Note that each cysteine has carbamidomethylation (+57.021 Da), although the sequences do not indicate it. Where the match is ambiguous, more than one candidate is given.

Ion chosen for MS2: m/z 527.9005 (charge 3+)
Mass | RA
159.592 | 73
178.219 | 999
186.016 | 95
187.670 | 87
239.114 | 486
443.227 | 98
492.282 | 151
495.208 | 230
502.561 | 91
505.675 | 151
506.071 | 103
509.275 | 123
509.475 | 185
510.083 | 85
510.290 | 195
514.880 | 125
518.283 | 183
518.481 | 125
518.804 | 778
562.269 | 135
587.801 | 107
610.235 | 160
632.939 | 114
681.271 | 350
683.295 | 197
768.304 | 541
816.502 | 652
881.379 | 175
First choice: EEAEK[GG]LSADCGMK [confident]
Modifications: a diglycine remnant of ubiquitin on K5 | Formula: C62H104N18O26S2 | Theoretical neutral mass: 1580.6811 Da | Explained intensity: 28% | Bonds covered: 6 of 12 | Source protein: Ras-related protein Rab-39A (RAB39A, Q14964) | Protein positions: 140-152 | Protein's organism: Homo sapiens
Assigned peaks: 443.227 (internal AEK[GG]), 495.208 (y_4), 562.269 (y_9++), 610.235 (y_5), 681.271 (y_6), 683.295 (b_5-H2O), 768.304 (y_7), 881.379 (y_8)

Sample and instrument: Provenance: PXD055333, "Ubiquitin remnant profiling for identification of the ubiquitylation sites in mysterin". Origin (species): Homo sapiens. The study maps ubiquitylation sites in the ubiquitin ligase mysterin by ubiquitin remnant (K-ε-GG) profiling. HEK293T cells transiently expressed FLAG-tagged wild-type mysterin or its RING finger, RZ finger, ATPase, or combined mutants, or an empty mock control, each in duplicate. Experimental condition: strain: HEK293T; material: cells; extract: K-ε-GG ubiquitin remnant peptide enrichment. Protein digestion was performed with trypsin. Setup: Orbitrap Fusion Lumos, HCD.